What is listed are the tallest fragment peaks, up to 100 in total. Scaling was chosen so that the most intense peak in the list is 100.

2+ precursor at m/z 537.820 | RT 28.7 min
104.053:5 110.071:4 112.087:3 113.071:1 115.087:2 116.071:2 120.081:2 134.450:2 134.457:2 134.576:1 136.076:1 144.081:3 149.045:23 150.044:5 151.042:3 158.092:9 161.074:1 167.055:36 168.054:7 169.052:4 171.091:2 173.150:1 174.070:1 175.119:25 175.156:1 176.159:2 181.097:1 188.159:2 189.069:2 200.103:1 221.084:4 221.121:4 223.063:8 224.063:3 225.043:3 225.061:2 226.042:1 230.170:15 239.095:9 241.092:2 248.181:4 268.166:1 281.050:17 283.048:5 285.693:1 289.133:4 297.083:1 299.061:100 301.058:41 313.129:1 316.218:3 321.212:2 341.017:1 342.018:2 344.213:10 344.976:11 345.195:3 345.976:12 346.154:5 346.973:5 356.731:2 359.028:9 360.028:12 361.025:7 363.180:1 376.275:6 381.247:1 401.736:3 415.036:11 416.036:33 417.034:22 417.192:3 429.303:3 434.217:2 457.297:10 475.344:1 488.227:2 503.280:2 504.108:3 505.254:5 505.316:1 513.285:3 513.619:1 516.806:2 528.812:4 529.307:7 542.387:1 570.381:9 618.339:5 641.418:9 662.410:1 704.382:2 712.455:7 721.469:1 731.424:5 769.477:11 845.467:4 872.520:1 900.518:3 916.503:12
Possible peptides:
1) (+229.16)-NLIAAGMR [0.99]
Elemental formula: C43[13C]4H84N13[15N]O12S
Intensity explained: 25%
Cleavages seen: 7 of 7
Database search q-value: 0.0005
Protein: uroporphyrinogen-III C-methyltransferase (cobA, A0ABX6NLR4)
Location: 181-188
Observed mass: 1073.625 Da
Fragment assignments:
104.053,imm(M)
112.087,imm(R-NH3)
158.092,y1-NH3
175.119,y1
200.103,AAG internal
230.170,intact tag
289.133,y2-NH3
316.218,a1
344.213,b1
346.154,y3-NH3
363.180,y3
417.192,y4-NH3
429.303,a2
434.217,y4
457.297,b2
488.227,y5-NH3
505.254,y5
528.812,parent-H2O++
529.307,parent-NH3++
542.387,a3
570.381,b3
618.339,y6
641.418,b4
712.455,b5
731.424,y7
769.477,b6
872.520,a7
900.518,b7

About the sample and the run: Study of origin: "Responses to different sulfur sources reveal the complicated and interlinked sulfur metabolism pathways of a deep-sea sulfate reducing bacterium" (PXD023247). Sample organism: Oceanidesulfovibrio marinus. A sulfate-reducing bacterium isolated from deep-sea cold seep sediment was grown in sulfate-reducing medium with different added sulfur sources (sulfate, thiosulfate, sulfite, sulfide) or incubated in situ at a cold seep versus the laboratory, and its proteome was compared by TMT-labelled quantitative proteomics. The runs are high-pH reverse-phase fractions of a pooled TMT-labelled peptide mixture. Sample details: run type: fraction series; strain: CS1; material: cells. Proteins were digested with trypsin. Tandem mass spectra were obtained on Q Exactive Plus by means of HCD fragmentation.